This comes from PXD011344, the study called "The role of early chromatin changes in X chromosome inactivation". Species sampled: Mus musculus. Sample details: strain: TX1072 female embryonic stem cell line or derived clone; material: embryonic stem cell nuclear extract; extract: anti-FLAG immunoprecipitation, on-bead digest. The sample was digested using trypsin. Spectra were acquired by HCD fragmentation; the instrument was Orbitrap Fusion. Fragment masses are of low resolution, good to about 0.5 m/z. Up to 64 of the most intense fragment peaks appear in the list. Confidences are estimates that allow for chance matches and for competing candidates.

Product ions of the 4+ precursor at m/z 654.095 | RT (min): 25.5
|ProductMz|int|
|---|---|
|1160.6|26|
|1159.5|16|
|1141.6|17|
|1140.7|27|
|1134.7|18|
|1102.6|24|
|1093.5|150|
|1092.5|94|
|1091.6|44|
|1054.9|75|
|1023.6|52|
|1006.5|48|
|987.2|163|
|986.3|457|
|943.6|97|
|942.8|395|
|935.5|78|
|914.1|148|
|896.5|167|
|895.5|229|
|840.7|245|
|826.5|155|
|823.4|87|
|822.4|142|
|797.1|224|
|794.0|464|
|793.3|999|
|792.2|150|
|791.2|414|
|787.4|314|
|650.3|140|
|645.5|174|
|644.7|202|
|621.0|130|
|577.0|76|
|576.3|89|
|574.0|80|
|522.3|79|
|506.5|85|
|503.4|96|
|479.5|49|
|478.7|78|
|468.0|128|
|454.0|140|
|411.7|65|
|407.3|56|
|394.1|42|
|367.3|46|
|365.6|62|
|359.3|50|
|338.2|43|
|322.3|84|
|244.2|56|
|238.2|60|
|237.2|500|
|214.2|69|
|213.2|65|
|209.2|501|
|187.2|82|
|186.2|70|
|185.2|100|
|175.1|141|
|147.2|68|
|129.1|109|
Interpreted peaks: [(175.1, "y1+ +R"), (359.3, "y3+ +PS"), (576.3, "y10++"), (791.2, "y14++"), (840.7, "y15++ +V"), (914.1, "y16++ +F"), (942.8, "y17++ +G"), (986.3, "y18++ +S"), (1054.9, "y19++ +H"), (1140.7, "y21++ +TA"), (793.3, "y22+++ +P"), (826.5, "y23+++ +V"), (237.2, "b2+ +HV"), (506.5, "b5+ +PTA"), (322.3, "b6++ +H"), (787.4, "b8+ +SG"), (394.1, "b8++"), (468.0, "b9++ +F"), (244.2, "y2-H2O+"), (1102.6, "b11-H2O+"), (209.2, "a2+"), (407.3, "a4+")]
Assignment: HVPTAHSGFVSTQISPRPQINPSR, high
Molecular formula: C114H181N37O34; Bond coverage: 12 of 23; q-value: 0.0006; Observed mass: 2612.351 Da; Stretches of unproven order: T4-A5, S11-I14, S15-N21, P22-S23